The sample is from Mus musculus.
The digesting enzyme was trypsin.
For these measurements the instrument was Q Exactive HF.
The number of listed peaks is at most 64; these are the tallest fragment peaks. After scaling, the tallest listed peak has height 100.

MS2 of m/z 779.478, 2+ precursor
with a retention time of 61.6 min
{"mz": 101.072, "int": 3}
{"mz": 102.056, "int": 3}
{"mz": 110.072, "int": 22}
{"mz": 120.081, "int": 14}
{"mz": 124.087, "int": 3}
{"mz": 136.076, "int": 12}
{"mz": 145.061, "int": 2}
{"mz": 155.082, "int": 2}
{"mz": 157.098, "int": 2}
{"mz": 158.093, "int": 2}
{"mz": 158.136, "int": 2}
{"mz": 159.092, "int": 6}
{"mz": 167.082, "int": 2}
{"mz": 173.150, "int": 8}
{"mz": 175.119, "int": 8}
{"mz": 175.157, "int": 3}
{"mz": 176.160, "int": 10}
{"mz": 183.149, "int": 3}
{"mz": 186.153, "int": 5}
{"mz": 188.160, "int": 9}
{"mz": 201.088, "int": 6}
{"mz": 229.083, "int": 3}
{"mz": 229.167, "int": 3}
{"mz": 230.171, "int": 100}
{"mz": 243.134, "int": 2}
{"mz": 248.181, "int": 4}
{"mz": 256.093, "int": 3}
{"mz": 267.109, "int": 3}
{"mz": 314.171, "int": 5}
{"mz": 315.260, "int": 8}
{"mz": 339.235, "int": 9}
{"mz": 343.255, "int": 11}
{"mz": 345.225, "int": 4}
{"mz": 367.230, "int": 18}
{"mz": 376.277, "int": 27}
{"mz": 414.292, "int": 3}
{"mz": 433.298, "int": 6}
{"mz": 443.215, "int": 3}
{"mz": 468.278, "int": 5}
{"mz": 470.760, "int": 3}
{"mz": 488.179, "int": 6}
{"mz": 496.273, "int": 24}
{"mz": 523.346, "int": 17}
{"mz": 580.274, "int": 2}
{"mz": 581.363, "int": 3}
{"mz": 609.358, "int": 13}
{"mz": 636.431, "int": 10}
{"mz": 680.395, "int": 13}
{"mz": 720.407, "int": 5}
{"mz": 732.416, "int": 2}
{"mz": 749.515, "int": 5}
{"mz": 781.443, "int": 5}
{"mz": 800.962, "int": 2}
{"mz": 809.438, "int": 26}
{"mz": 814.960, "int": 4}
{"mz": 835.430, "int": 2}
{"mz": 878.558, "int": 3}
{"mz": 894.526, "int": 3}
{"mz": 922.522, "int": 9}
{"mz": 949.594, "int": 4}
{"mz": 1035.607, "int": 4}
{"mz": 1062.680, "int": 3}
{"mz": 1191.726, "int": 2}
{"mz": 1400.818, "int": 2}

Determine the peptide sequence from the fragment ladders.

In neutral form, the 2+ precursor at m/z 779.478 has a mass of 1556.941 Da.

y fragments, read from the C-terminus, starting with one water and one proton (19.018):
y1 376.277: +357.259 = K(+229.16)
y2 523.346: +147.069 = F
y3 636.431: +113.085 = L/I
y4 749.515: +113.084 = L/I
y5 878.558: +129.043 = E
y6 949.594: +71.036 = A
y7 1062.680: +113.086 = L/I
y8 1191.726: +129.046 = E
Delta (MH+ - last y): 366.22 = H with the terminal +229.16

For the b series, read from the N-terminus and start from a proton (1.007):
b1 367.230: +366.223 = H with the terminal +229.16
b2 496.273: +129.043 = E
b3 609.358: +113.085 = L/I
b4 680.395: +71.037 = A
b5 809.438: +129.043 = E
b6 922.522: +113.084 = L/I
b7 1035.607: +113.085 = L/I
From: last b ion; to: whole peptide (MH+ - H2O); difference: 504.33 = a mass that would fit F + K(+229.16)

We match the spectrum to (tmt)-HELAEIIFK(tmt), calculated mass 1556.933 Da. The ladders do not distinguish L from I.

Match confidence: very high, 99%
Identified fragments:
ion	m/z
imm. E	102.056
imm. H	110.072
imm. F	120.081
int AE	201.088
cleaved tag	230.171
int EL	243.134
int ELA	314.171
a_1	339.235
b_1	367.230
y_1	376.277
int ELAE	443.215
a_2	468.278
b_2	496.273
y_2	523.346
a_3	581.363
b_3	609.358
y_3	636.431
b_4	680.395
y_4	749.515
a_5	781.443
b_5	809.438
y_5	878.558
a_6	894.526
b_6	922.522
y_6	949.594
b_7	1035.607
y_7	1062.680
y_8	1191.726